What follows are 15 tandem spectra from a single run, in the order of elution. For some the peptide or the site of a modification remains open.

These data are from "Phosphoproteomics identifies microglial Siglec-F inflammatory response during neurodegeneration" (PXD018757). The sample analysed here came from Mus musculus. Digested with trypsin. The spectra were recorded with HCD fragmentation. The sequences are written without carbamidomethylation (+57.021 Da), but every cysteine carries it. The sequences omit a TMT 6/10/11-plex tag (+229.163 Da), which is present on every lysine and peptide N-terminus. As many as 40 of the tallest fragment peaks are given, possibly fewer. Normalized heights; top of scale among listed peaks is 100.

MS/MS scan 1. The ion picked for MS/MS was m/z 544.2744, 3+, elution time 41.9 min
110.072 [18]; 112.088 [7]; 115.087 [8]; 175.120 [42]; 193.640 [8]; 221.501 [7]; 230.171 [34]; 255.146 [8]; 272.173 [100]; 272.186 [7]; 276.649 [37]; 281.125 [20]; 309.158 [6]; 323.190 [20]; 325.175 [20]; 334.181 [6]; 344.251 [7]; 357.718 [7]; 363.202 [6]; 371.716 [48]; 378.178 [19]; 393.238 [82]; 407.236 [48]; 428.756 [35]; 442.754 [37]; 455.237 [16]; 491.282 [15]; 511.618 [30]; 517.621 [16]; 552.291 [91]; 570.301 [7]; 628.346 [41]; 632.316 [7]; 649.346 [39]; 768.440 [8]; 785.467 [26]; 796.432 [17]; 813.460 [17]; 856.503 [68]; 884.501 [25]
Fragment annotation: {"y1 +R": 175.120, "y2 +P": 272.173, "b1²⁺ +R": 193.640, "b4²⁺ +MAG": 323.190, "b5²⁺ +P": 371.716, "b6 +A": 813.460, "b6²⁺": 407.236, "b7 +A": 884.501, "b7²⁺": 442.754, "b8²⁺ +P": 491.282, "y2-NH3": 255.146, "y5-H3PO4": 455.237, "y6-H3PO4": 552.291, "y6-H3PO4²⁺": 276.649, "y7-H3PO4": 649.346, "y7-H3PO4²⁺": 325.175, "b4-NH3": 628.346, "b5-NH3²⁺": 363.202, "b6-NH3": 796.432, "a6": 785.467, "a7": 856.503, "precursor-H3PO4³⁺": 511.618, "internal-PPGG": 309.158, "Imm-R-NH3": 112.088, "whole tag": 230.171}
Potential peptides:
#1 RMAGPAAPPGGS[+79.9663]PR, confident
PTMs: phosphorylation on S12; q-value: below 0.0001

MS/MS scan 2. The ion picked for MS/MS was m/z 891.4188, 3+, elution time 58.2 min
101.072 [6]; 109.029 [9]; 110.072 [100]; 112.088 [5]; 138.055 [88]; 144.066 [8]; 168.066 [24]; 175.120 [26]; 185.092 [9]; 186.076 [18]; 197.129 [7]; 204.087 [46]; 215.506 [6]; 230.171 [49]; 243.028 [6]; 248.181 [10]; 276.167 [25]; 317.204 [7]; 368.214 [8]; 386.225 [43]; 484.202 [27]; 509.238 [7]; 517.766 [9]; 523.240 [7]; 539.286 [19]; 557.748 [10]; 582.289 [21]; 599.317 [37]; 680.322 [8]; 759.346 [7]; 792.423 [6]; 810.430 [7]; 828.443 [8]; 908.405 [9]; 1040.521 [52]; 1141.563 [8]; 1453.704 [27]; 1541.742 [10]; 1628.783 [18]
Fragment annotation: {"y1 +R": 175.120, "y2 +T": 276.167, "y5 +PPE": 599.317, "y6 +C": 759.346, "y9 +PAL": 1040.521, "y10 +T": 1141.563, "y13 +PSQ": 1453.704, "b1 +S": 317.204, "b2 +S[+79.9663]": 484.202, "b4 +PV": 680.322, "b6 +NN": 908.405, "b7²⁺ +H": 523.240, "y5-NH3": 582.289, "b2-H3PO4": 386.225, "b6-H3PO4": 810.430, "b8-H3PO4²⁺": 517.766, "b8-H2O²⁺": 557.748, "internal-SP": 185.092, "internal-PV": 197.129, "Imm-Q": 101.072, "Imm-H": 110.072, "Imm-R-NH3": 112.088, "whole tag": 230.171}
Potential peptides:
#1 SS[+79.9663]PVNNHSSPSQTPALCPPETR, fairly confident
PTMs: phosphorylation on S2; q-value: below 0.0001

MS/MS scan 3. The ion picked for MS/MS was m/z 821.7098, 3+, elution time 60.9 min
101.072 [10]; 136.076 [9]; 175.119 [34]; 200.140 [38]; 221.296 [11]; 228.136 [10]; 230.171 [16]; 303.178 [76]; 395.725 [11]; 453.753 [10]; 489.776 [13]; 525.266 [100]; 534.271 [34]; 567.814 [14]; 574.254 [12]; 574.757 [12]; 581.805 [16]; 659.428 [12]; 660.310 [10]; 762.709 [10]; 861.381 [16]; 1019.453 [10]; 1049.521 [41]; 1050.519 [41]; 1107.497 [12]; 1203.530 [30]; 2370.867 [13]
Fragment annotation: {"y1 +R": 175.119, "y3 +GA": 303.178, "y8": 660.310, "y11 +GSG": 861.381, "y13 +GT": 1019.453, "y15 +PS": 1203.530, "b8²⁺": 574.254, "b5-H3PO4²⁺": 395.725, "b8-H3PO4": 1049.521, "b8-H3PO4²⁺": 525.266, "b9-H3PO4²⁺": 581.805, "Imm-Y": 136.076, "whole tag": 230.171, "b8²⁺+i": 574.757, "b8-H3PO4+i": 1050.519}
Potential peptides:
#1 TRAYS[+79.9663]GSDLPSGTGSGGGGADGAR, tentative
#2 T[+79.9663]RAYSGSDLPSGTGSGGGGADGAR, doubtful

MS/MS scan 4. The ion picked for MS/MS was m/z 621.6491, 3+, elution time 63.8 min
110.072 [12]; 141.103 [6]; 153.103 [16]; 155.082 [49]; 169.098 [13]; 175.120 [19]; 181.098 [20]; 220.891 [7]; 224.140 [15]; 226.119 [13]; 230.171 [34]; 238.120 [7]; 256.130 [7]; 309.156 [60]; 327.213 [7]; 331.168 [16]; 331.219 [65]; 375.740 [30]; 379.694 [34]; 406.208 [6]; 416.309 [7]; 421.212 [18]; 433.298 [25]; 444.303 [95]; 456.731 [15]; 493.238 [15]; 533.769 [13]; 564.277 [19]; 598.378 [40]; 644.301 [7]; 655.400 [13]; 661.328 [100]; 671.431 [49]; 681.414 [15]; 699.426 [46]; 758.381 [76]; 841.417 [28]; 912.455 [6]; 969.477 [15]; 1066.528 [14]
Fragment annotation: {"y1 +R": 175.120, "y4 +GSS": 406.208, "y5 +S": 493.238, "y6 +A": 564.277, "y7 +P": 661.328, "y7²⁺": 331.168, "y8 +P": 758.381, "y8²⁺": 379.694, "b1 +T": 331.219, "b2 +L": 444.303, "b4 +PG": 598.378, "b5 +T": 699.426, "y5-H2O²⁺": 238.120, "y7-NH3": 644.301, "y9-H3PO4": 841.417, "y9-H3PO4²⁺": 421.212, "y10-H3PO4": 912.455, "y10-H3PO4²⁺": 456.731, "y11-H3PO4": 969.477, "y12-H3PO4": 1066.528, "y12-H3PO4²⁺": 533.769, "b5-H2O": 681.414, "a2": 416.309, "a5": 671.431, "internal-PA-CO": 141.103, "internal-PG": 155.082, "internal-PA": 169.098, "internal-PGA": 226.119, "internal-PGT": 256.130, "whole tag": 230.171}
Potential peptides:
#1 TLPGTPGAT[+79.9663]PPASGSSR, confident
PTMs: phosphorylation on T9; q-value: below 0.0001

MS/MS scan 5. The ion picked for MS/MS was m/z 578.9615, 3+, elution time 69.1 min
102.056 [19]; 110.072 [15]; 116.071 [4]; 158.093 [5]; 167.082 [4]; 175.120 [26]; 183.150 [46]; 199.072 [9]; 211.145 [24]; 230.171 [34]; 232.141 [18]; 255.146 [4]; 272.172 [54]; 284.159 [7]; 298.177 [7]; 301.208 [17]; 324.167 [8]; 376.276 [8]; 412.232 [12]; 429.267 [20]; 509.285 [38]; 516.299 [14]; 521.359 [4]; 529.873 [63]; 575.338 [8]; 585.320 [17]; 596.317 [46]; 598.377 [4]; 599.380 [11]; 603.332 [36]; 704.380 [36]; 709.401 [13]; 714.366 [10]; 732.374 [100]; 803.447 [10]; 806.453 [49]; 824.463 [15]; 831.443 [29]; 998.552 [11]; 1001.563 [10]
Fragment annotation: {"y1 +R": 175.120, "y2 +P": 272.172, "b1 +A": 301.208, "b2 +Q": 429.267, "b3 +S": 516.299, "b4 +S": 603.332, "b5 +E": 732.374, "b6 +V": 831.443, "y1-NH3": 158.093, "y2-NH3": 255.146, "y5-H3PO4": 509.285, "y6-H3PO4": 596.317, "y7-H3PO4": 709.401, "y8-H3PO4": 806.453, "b4-H2O": 585.320, "b5-H2O": 714.366, "a4": 575.338, "a5": 704.380, "a6": 803.447, "internal-PL-CO": 183.150, "internal-PL": 211.145, "internal-PLS": 298.177, "Imm-E": 102.056, "whole tag": 230.171}
Potential peptides:
#1 AQSSEVPLSPAS[+79.9663]PR, confident
PTMs: phosphorylation on S12; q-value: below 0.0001

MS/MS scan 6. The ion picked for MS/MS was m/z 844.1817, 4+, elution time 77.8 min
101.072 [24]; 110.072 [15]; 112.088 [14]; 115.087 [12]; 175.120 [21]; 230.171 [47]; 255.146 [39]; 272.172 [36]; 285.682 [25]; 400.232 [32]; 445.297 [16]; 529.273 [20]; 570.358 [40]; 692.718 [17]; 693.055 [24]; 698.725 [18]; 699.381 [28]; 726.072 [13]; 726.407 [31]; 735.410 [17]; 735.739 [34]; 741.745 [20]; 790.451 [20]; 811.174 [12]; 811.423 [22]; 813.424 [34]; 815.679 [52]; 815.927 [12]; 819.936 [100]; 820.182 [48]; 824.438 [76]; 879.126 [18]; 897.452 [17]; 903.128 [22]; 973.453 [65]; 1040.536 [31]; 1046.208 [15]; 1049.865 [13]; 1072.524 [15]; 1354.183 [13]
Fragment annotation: {"y1 +R": 175.120, "y2 +P": 272.172, "y3 +Q": 400.232, "y4 +E": 529.273, "y6 +GL": 699.381, "y7 +N": 813.424, "y8 +C": 973.453, "y9 +V": 1072.524, "y2-NH3": 255.146, "y15-H2O²⁺": 1040.536, "b3-H3PO4": 570.358, "b3-H3PO4²⁺": 285.682, "Imm-Q": 101.072, "Imm-R-NH3": 112.088, "whole tag": 230.171}
Potential peptides:
#1 TRT[+79.9663]PEERPKWPQEQVCNGLEQPR, leaning
#2 T[+79.9663]RTPEERPKWPQEQVCNGLEQPR, doubtful

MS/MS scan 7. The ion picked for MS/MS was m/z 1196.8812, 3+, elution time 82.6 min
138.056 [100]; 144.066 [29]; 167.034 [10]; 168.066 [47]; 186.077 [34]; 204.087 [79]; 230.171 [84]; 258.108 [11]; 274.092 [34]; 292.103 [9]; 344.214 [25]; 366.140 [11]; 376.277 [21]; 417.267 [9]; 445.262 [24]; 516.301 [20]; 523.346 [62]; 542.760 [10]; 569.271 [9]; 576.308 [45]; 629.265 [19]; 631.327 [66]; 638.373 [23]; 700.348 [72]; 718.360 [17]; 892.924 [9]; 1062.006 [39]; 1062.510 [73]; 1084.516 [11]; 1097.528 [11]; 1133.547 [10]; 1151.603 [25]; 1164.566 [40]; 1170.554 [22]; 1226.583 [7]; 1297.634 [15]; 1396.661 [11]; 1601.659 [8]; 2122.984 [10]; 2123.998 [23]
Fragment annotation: {"y1 +K": 376.277, "y2 +F": 523.346, "y3 +D": 638.373, "y8": 1151.603, "y8²⁺": 576.308, "y14²⁺": 892.924, "y18²⁺": 1062.006, "y19²⁺ +A": 1097.528, "b1 +N": 344.214, "b2 +T": 445.262, "b3 +A": 516.301, "b4 +D": 631.327, "b5 +S": 718.360, "b5-H2O": 700.348, "b9-H3PO4": 1084.516, "b11-H3PO4": 1226.583, "b12-H3PO4": 1297.634, "a2": 417.267, "internal-GEA": 258.108, "whole tag": 230.171, "y18²⁺+i": 1062.510}
Potential peptides:
#1 NTADSPT[+79.9663]GEAAAAPGPSSSACLDAGRNDDFK, leaning
#2 NTADS[+79.9663]PTGEAAAAPGPSSSACLDAGRNDDFK, doubtful

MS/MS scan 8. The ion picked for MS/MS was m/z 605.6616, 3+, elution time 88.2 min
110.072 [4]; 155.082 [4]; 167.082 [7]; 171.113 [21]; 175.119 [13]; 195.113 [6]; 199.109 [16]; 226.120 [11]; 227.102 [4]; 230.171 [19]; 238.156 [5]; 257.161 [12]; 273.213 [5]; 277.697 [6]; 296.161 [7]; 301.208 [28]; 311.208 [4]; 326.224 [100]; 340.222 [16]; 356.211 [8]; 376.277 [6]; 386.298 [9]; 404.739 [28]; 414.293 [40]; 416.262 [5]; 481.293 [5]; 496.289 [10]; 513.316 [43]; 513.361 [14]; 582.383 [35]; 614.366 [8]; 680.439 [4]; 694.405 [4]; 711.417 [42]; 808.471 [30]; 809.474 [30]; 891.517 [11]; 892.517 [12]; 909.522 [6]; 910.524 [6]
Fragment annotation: {"y1 +R": 175.119, "y4 +GAL": 416.262, "y5 +P": 513.316, "y5²⁺": 257.161, "y6 +T": 614.366, "y7 +P": 711.417, "y7²⁺": 356.211, "y8 +P": 808.471, "y8²⁺": 404.739, "y9 +T": 909.522, "b1 +A": 301.208, "b2 +L": 414.293, "b3 +V": 513.361, "y5-NH3": 496.289, "b4-H3PO4": 582.383, "a1": 273.213, "a2": 386.298, "internal-PG": 155.082, "internal-TP-CO": 171.113, "internal-PP": 195.113, "internal-TP": 199.109, "internal-PGA": 226.120, "internal-PE": 227.102, "internal-TPP": 296.161, "whole tag": 230.171, "y8+i": 809.474}
Potential peptides:
#1 ALVS[+79.9663]PETPPTPGALR, fairly confident
#2 ALVSPET[+79.9663]PPTPGALR, doubtful
PTMs: phosphorylation on S4; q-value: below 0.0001

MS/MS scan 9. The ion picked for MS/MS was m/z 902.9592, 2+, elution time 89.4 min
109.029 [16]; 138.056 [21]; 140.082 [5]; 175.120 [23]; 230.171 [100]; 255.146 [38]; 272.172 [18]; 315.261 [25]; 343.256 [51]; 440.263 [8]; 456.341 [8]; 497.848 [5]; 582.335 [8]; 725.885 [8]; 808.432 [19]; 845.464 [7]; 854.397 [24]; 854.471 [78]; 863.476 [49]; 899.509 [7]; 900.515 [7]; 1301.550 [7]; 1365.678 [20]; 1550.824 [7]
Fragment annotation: {"y1 +R": 175.120, "y2 +P": 272.172, "y4 +PA": 440.263, "y6 +AA": 582.335, "y8 +PE": 808.432, "b1 +I": 343.256, "b2 +L": 456.341, "y2-NH3": 255.146, "b7-H3PO4": 899.509, "a1": 315.261, "whole tag": 230.171, "b7-H3PO4+i": 900.515}
Potential peptides:
#1 ILTGS[+79.9663]SEPEAAPAPR, doubtful
#2 ILT[+79.9663]GSSEPEAAPAPR, doubtful
#3 ILTGSS[+79.9663]EPEAAPAPR, doubtful

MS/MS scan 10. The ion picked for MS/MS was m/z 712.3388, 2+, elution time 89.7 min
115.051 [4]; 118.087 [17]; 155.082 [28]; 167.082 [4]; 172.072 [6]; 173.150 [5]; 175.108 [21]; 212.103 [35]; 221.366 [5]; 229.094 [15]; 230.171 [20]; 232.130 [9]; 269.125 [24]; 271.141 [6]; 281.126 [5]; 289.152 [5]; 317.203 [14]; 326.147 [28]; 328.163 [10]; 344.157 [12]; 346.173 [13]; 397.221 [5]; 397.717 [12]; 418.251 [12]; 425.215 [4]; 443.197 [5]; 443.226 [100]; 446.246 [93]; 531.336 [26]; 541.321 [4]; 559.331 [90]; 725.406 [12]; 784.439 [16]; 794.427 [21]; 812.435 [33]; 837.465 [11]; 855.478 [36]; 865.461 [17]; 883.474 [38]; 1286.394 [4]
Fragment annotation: {"y1 +V": 118.087, "y2 +G": 175.108, "y3 +G": 232.130, "y4 +G": 289.152, "y5 +G": 346.173, "y6 +P": 443.226, "b1 +S": 317.203, "b2 +E": 446.246, "b3 +L": 559.331, "y4-H2O": 271.141, "b3-H2O": 541.321, "b5-H2O": 725.406, "b6-H3PO4": 812.435, "b7-H3PO4": 883.474, "a2": 418.251, "a3": 531.336, "internal-GG": 115.051, "internal-PG": 155.082, "internal-GGG": 172.072, "internal-PGG": 212.103, "internal-GGGG": 229.094, "internal-PGGG": 269.125, "internal-PGGGG": 326.147, "whole tag": 230.171}
Potential peptides:
#1 SELPSS[+79.9663]APGGGGV, tentative
#2 SELPS[+79.9663]SAPGGGGV, tentative

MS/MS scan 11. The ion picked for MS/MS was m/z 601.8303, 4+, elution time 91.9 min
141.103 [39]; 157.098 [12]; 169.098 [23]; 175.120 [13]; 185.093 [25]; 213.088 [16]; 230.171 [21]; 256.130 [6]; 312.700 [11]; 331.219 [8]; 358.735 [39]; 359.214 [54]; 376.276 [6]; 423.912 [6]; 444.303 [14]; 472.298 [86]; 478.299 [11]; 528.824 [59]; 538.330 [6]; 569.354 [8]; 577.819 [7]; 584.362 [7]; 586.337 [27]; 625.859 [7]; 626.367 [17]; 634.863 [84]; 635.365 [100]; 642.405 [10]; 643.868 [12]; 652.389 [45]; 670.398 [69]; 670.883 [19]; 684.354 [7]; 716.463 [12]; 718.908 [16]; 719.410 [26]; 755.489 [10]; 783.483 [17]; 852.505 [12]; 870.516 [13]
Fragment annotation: {"y1 +R": 175.120, "y4 +PSK": 716.463, "y4²⁺": 358.735, "b1 +E": 359.214, "b2 +L": 472.298, "b3 +P": 569.354, "b4 +T": 670.398, "b5 +L": 783.483, "b6 +S": 870.516, "y7-H3PO4²⁺": 478.299, "y8-H3PO4²⁺": 528.824, "y9-H3PO4²⁺": 586.337, "y10-H3PO4²⁺": 634.863, "y12-H3PO4²⁺": 718.908, "b4-H2O": 652.389, "b6-H2O": 852.505, "a1": 331.219, "a2": 444.303, "a4": 642.405, "a5": 755.489, "internal-PA-CO": 141.103, "internal-SP-CO": 157.098, "internal-PA": 169.098, "internal-SP": 185.093, "internal-PD": 213.088, "internal-SPA": 256.130, "whole tag": 230.171, "y10-H3PO4²⁺+i": 635.365, "y12-H3PO4²⁺+i": 719.410}
Potential peptides:
#1 ELPTLSPAPDTGLS[+79.9663]PSKR, fairly confident
#2 ELPTLSPAPDT[+79.9663]GLSPSKR, doubtful
PTMs: phosphorylation on S14; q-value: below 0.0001

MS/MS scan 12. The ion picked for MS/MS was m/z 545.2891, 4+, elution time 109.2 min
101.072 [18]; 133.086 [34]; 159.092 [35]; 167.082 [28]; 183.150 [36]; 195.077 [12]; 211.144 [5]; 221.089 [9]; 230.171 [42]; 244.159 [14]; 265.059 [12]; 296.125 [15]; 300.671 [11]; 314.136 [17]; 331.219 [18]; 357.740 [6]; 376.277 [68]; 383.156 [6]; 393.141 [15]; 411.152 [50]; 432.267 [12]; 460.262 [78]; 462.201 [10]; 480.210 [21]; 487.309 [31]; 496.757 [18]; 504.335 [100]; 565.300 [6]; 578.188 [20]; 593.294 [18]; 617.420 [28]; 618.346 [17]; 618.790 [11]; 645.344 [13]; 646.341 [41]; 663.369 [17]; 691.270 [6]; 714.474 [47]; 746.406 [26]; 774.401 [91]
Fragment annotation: {"y1 +K": 376.277, "y2 +Q": 504.335, "y3 +L": 617.420, "y4 +P": 714.474, "y4²⁺": 357.740, "b1 +T": 331.219, "b2 +E": 460.262, "b3 +W": 646.341, "b4 +Q": 774.401, "y2-NH3": 487.309, "y2-NH3²⁺": 244.159, "y9-H2O²⁺": 645.344, "a2": 432.267, "a3": 618.346, "a4": 746.406, "internal-IP-CO": 183.150, "internal-IP": 211.144, "internal-PS[+79.9663]": 265.059, "internal-PTD-H2O": 296.125, "internal-PTD": 314.136, "internal-PS[+79.9663]PTD": 578.188, "internal-PS[+79.9663]PTDI": 691.270, "Imm-Q": 101.072, "Imm-W": 159.092, "whole tag": 230.171}
Potential peptides:
#1 TEWQPS[+79.9663]PTDIPLQK, fairly confident
#2 TEWQPSPT[+79.9663]DIPLQK, doubtful
PTMs: phosphorylation on S6; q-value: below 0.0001

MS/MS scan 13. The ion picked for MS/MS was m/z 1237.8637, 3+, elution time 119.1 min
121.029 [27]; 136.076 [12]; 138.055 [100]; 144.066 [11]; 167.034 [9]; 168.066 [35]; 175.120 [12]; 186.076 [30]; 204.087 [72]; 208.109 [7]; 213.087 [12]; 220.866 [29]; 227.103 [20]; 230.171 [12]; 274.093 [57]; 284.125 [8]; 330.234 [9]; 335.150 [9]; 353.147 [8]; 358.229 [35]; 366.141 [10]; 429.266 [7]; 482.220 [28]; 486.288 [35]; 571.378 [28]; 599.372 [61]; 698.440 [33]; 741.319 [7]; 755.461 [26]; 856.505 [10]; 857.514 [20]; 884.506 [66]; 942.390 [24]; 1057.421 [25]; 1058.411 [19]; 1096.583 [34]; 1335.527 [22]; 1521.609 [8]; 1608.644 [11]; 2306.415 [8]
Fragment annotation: {"y1 +R": 175.120, "y2 +C": 335.150, "y3 +F": 482.220, "y5 +CV": 741.319, "y7 +SN": 942.390, "y8 +D": 1057.421, "b1 +Q": 358.229, "b2 +A": 429.266, "b3 +G": 486.288, "b4 +L": 599.372, "b5 +V": 698.440, "b6 +G": 755.461, "b7 +E": 884.506, "b9 +PD": 1096.583, "a1": 330.234, "a4": 571.378, "a7": 856.505, "internal-PD": 213.087, "internal-EP": 227.103, "internal-GEP": 284.125, "Imm-Y": 136.076, "whole tag": 230.171}
Potential peptides:
#1 QAGLVGEPDPEGSS[+79.9663]PGTSESWNYDSNCVFCR, doubtful
#2 QAGLVGEPDPEGSSPGTSESWNY[+79.9663]DSNCVFCR, doubtful
#3 QAGLVGEPDPEGSSPGTSES[+79.9663]WNYDSNCVFCR, doubtful
#4 QAGLVGEPDPEGS[+79.9663]SPGTSESWNYDSNCVFCR, doubtful

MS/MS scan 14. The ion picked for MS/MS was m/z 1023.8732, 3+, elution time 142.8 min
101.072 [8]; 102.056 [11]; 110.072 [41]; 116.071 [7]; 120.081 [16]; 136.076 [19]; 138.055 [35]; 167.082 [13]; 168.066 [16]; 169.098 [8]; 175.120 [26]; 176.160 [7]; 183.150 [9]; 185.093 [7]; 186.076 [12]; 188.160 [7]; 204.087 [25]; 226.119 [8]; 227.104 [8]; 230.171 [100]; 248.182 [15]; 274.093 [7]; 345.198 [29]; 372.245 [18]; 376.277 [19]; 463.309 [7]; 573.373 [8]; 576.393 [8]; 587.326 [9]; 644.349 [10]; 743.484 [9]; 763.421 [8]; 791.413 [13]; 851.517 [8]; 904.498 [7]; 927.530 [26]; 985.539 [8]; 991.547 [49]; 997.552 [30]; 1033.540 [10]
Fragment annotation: {"y1 +R": 175.120, "y5": 573.373, "y8 +PQE": 927.530, "b1 +D": 345.198, "b3 +IE": 587.326, "b4 +G": 644.349, "b5 +F": 791.413, "b6 +L": 904.498, "b7 +E": 1033.540, "a5": 763.421, "Imm-Q": 101.072, "Imm-E": 102.056, "Imm-F": 120.081, "whole tag": 230.171}
Potential peptides:
#1 DIEGFLEENQTKLS[+79.9663]PQELTALR, leaning
#2 DIEGFLEENQT[+79.9663]KLSPQELTALR, doubtful

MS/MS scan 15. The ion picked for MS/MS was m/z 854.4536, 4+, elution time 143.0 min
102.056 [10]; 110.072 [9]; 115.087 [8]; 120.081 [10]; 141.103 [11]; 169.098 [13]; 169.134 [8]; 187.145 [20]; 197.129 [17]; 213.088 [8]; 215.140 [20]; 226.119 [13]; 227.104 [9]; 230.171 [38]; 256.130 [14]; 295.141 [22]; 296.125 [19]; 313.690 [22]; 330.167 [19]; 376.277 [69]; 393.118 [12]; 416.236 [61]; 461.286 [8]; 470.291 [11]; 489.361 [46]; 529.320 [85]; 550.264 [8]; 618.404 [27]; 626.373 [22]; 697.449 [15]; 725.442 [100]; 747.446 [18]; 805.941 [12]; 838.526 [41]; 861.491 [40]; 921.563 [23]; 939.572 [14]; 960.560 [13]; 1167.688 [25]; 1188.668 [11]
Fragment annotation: {"y1 +K": 376.277, "y2 +L": 489.361, "y3 +E": 618.404, "y4 +E": 747.446, "y5 +N": 861.491, "y6 +V": 960.560, "y8 +DL": 1188.668, "b2 +AD": 416.236, "b3 +L": 529.320, "b4 +P": 626.373, "b5 +V": 725.442, "b6 +I": 838.526, "b7 +T": 939.572, "b9 +ID": 1167.688, "b7-H2O": 921.563, "a5": 697.449, "internal-PA-CO": 141.103, "internal-PA": 169.098, "internal-PV-CO": 169.134, "internal-IT-CO": 187.145, "internal-PV": 197.129, "internal-DP": 213.088, "internal-IT": 215.140, "internal-PQ": 226.119, "internal-PE": 227.104, "internal-TID": 330.167, "internal-S[+79.9663]PQ": 393.118, "Imm-E": 102.056, "whole tag": 230.171}
Potential peptides:
#1 ADLPVITIDPAS[+79.9663]PQSPESVDLVNEELK, tentative
#2 ADLPVITIDPASPQS[+79.9663]PESVDLVNEELK, tentative
#3 ADLPVITIDPASPQSPES[+79.9663]VDLVNEELK, doubtful